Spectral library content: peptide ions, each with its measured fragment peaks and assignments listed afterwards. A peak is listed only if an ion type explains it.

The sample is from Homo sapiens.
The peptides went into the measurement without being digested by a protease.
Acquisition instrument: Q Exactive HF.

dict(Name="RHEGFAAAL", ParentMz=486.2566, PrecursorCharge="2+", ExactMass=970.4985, mz_values=[698.3367, 86.0971, 769.3748, 132.1023, 203.1395, 741.3797, 627.2990, 120.0811, 143.0818, 314.1539, 115.0871, 102.0555, 840.4073, 294.1685, 812.4181, 670.3425, 480.2296, 423.2094, 185.1290], intensity_values=[100, 94, 75, 61, 35, 22, 18, 17, 13, 12, 10, 9, 9, 9, 7, 7, 6, 5, 4], ion=["b6", "imm. L/I", "b7", "y1", "y2", "a7", "b5", "imm. F", "internal AA", "b5^2+", "internal AA-CO", "imm. E", "b8", "b2", "a8", "a6", "b4", "b3", "y2-H2O"])
How sure: 0.99